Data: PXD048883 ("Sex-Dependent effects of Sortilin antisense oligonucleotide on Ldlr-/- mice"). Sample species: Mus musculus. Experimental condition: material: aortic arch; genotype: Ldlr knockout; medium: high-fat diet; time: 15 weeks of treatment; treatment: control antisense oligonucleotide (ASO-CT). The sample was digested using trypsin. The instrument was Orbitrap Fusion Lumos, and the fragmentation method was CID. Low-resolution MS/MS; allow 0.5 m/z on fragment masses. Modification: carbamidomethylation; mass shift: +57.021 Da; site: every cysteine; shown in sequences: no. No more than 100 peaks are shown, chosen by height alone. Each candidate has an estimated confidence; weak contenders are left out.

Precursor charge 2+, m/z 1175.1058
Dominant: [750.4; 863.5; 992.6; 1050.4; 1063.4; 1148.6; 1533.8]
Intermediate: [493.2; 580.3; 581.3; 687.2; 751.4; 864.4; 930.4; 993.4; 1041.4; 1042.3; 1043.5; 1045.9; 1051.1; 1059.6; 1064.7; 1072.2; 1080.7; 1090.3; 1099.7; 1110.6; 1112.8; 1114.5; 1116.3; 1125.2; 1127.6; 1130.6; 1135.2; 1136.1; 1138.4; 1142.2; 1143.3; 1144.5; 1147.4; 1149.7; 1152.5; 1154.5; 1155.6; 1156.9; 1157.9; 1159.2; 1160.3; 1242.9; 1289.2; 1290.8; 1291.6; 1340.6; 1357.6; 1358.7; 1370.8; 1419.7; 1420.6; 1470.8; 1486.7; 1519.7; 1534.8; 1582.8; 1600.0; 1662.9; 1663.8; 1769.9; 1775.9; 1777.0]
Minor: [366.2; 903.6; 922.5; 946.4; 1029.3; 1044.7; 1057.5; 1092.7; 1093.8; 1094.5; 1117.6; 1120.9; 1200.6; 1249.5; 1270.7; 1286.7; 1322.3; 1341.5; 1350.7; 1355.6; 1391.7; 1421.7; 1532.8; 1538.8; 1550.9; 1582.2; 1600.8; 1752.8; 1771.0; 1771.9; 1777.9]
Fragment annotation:
493.2  y5
580.3  y6 +S
750.4  y8 +GL
863.5  y9 +L
992.6  y10 +E
1063.4  y11 +A
1290.8  y13 +LN
1419.7  y14 +E
1533.8  y15 +N
1662.9  y16 +E
1775.9  y17 +L
1050.4  y20²⁺ +PLL
930.4  b8
1059.6  b9 +E
1286.7  b11 +LN
1357.6  b12 +A
1486.7  b13 +E
1600.0  b14 +L
1769.9  b16 +GL
1155.6  b10-NH3
1582.8  b14-NH3
581.3  y6 13C
751.4  y8 13C
864.4  y9 13C
993.4  y10 13C
1291.6  y13 13C
1420.6  y14 13C
1534.8  y15 13C
1663.8  y16 13C
1771.0  b16 13C
1777.0  y17 13C
Proposed peptide: YSPLLLENELNAELGLSGASMK
How sure: 99%
Molecular formula: C103H169N25O35S; Monoisotopic mass: 2348.1934 Da; Mass error: +1.6 ppm; Share of listed intensity explained: 43%; Backbone bonds with an ion: 12 of 21; Organism: Mus musculus; Residues whose order the peaks leave open: Y1-S2, P3-L5, L10-N11, G15-L16, G18-K22